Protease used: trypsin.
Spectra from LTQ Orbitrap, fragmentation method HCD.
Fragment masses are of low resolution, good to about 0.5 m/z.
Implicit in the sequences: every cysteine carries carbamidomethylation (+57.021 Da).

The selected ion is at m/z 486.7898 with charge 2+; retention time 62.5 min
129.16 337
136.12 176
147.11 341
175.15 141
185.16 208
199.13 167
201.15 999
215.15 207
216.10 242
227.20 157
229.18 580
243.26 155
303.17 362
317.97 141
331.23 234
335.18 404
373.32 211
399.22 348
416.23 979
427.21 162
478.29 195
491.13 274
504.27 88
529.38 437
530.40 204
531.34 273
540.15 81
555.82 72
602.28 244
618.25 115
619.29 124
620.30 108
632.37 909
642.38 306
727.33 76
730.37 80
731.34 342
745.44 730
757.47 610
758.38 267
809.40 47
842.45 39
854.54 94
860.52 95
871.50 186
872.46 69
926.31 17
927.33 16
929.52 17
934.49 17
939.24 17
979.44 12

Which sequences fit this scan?
TNDLIIGVK, probability 0.99

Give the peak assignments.
147.11 is y1 +K | 416.23 is y4 +IGV | 529.38 is y5 +I | 642.38 is y6 +L | 757.47 is y7 +D | 871.50 is y8 +N | 216.10 is b2 +TN | 331.23 is b3 +D | 727.33 is b7 | 129.16 is y1-H2O | 229.18 is y2-NH3 | 399.22 is y4-NH3 | 854.54 is y8-NH3 | 199.13 is b2-NH3 | 427.21 is b4-NH3 | 809.40 is b8-NH3 | 303.17 is y3 or a3 | 530.40 is y5 M+1 | 758.38 is y7 M+1 | 872.46 is y8 M+1

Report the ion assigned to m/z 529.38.
The peak at m/z 529.38 is assigned to y5, which represents the last 5 residues (IIGVK), charge 1+.

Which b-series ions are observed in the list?
b2, b3 and b7.